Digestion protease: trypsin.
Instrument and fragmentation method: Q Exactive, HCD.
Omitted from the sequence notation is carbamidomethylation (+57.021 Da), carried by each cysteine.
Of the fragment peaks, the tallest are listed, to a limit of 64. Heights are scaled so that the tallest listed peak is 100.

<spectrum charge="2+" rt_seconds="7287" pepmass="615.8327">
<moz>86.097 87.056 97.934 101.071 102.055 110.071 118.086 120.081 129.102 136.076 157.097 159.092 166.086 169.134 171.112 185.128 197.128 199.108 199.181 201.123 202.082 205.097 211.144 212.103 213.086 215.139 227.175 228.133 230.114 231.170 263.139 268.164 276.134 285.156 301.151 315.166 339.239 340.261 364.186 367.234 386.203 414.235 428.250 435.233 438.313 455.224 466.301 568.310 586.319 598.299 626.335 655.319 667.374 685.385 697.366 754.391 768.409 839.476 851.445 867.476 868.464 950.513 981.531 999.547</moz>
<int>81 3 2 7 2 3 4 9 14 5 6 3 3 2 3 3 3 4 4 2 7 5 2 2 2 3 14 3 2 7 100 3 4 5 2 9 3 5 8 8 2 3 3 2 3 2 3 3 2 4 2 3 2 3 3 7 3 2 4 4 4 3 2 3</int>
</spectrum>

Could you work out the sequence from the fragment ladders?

A neutral mass of 1229.651 Da follows from the precursor at m/z 615.8327 with charge 2+.

y series | from C-terminus | start H2O + H+ (19.018):
y1 166.086: +147.068 = F
y2 263.139: +97.053 = P
y3 364.186: +101.047 = T
What is left from the last y ion to MH+: 866.47 = a gap (residues unknown)

For the b series, read from the N-terminus and start from a proton (1.007):
b2 197.128: +196.121 = a gap consistent with P + V
b4 367.234: +170.106 = a gap consistent with A + V, or G + L/I
b5 466.301: +99.067 = V
b6 626.335: +160.034 = C(+57.02)
b7 697.366: +71.031 = A
b8 754.391: +57.025 = G
b9 867.476: +113.085 = L/I
Step from the final b ion to the whole peptide (MH+ - H2O): 345.17 = a gap (residues unknown)

Result: [gap 196.121][gap 170.106]VCAGLTPF, incomplete where a mass is shown. Any L could be I.

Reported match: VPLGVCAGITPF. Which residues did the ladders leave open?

196.121: VP, 196.121 by calculation
170.106: LG, 170.106 by calculation
Its calculated mass is 1229.648 Da, and the precursor gives 1229.651.

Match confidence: 99%
Peak identities:
y1+: 166.086
y2+: 263.139
y3+: 364.186
b2+: 197.128
b4+: 367.234
b5+: 466.301
b6+: 626.335
b7+: 697.366
b8+: 754.391
b9+: 867.476
b10-H2O+: 950.513
a2+: 169.134
a4+: 339.239
a9+: 839.476
internal GV-CO: 129.102
internal GV: 157.097
internal LG: 171.112
internal TP: 199.108
internal PL: 211.144
internal IT: 215.139
internal PLG: 268.164
internal PLGVCA: 598.299
immonium L/I: 86.097
immonium F: 120.081